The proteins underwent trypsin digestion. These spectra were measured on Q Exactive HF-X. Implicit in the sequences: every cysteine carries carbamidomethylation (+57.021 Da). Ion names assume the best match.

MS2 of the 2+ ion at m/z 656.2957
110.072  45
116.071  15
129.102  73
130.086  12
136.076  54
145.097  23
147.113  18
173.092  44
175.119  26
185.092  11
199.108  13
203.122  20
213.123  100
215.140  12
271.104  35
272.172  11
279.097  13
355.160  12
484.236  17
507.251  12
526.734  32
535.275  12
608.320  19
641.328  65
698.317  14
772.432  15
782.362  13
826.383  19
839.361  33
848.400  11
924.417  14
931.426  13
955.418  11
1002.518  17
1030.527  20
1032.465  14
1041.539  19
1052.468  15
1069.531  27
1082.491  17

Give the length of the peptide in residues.
The peptide is 12 residues long.

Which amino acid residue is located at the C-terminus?
The residue is aspartate (D).

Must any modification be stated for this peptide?
No, there is none to report.

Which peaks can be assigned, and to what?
[(271.104, "y(2)+"), (698.317, "y(6)+"), (826.383, "y(7)+"), (955.418, "y(8)+"), (1052.468, "y(9)+"), (526.734, "y(9)++"), (173.092, "b(2)+"), (924.417, "b(9)-H2O+"), (145.097, "a(2)+"), (355.160, "int. PEQ"), (110.072, "imm H")]

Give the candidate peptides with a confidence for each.
#1 TASPEQAQEVHD (prob. 99%)

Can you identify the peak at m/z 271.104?
m/z 271.104 = y(2)+; the last 2 residues (HD), charge 1+.

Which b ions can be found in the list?
b2.

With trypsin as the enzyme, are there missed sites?
None.